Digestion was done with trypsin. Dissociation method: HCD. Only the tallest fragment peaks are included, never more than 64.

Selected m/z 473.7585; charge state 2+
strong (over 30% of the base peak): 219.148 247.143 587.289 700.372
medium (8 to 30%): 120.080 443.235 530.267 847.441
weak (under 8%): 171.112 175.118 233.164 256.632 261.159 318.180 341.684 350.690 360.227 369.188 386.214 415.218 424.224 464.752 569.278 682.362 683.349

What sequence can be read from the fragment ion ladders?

The precursor has m/z 473.7585 and charge 2+, which gives a neutral mass of 945.502 Da.

y ions in order from the C-terminus, measured from water plus a proton (19.018):
y1 175.118: +156.100 = R
y ion 386.214: +211.096 = possibly N + P
y ion 443.235: +57.021 = G
y ion 530.267: +87.032 = S
y ion 587.289: +57.022 = G
y ion 700.372: +113.083 = L/I
y ion 847.441: +147.069 = F
Interval from the last y ion to the full peptide (MH+): 99.07 = V

b series, N-terminal residue first, counted from a proton (1.007):
b2 247.143: +246.136 = possibly F + V
b3 360.227: +113.084 = L/I

From these steps alone: VFLGSG{211.096}R. L is written for L/I.

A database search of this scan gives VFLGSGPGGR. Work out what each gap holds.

Gap 211.096 -> PGG (211.096)
Whole peptide: calculated 945.503 Da, measured 945.502.

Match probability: 0.99
Assigned peaks: 175.118 (y1) | 386.214 (y4) | 443.235 (y5) | 530.267 (y6) | 587.289 (y7) | 700.372 (y8) | 350.690 (y8++) | 847.441 (y9) | 424.224 (y9++) | 247.143 (b2) | 360.227 (b3) | 369.188 (y4-NH3) | 256.632 (y6-H2O++) | 569.278 (y7-H2O) | 682.362 (y8-H2O) | 683.349 (y8-NH3) | 341.684 (y8-H2O++) | 415.218 (y9-H2O++) | 219.148 (a2) | 464.752 (parent-H2O++) | 171.112 (int LG) | 233.164 (int FL-CO) | 261.159 (int FL) | 318.180 (int FLG) | 120.080 (imm(F))